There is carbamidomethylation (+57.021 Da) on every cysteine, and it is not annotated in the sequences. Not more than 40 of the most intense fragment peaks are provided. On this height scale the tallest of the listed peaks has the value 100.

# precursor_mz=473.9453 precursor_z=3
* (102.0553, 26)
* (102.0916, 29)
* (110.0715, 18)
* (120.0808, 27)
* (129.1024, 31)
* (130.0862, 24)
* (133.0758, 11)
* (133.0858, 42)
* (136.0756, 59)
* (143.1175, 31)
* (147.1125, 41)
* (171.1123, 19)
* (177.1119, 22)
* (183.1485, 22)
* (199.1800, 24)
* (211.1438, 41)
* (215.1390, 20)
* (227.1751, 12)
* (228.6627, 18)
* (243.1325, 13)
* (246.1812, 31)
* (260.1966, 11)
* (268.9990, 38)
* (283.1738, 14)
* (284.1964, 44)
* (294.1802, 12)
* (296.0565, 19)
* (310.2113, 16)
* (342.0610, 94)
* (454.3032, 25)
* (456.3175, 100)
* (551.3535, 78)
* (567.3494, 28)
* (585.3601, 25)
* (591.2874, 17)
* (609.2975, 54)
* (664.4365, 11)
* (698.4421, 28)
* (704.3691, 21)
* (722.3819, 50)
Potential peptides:
1. AGHTLELLEPLVK (99%)
PTMs: none
Elemental formula: C65H110N16O19
Monoisotopic mass: 1418.8133 Da
Mass error: +0.5 ppm
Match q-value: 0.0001
Observed mass: 1418.814 Da
Stretches of unproven order: A1-E6, P10-L11
Fragment matches: 102.06 [E immonium]; 110.07 [H immonium]; 129.10 [y1-H2O]; 130.09 [y1-NH3]; 147.11 [y1]; 228.66 [y4^2+]; 246.18 [y2]; 310.21 [PLV internal]; 456.32 [y4]; 567.35 [y5-H2O]; 585.36 [y5]; 591.29 [b6-H2O]; 609.30 [b6]; 698.44 [y6]; 704.37 [b7-H2O]; 722.38 [b7]

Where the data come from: Source species: Danio rerio. Conditions of this sample: material: larval heads. The digest was prepared with trypsin. The peptides were measured on Q Exactive. The software merged each recognised isotope cluster into one peak at charge 1.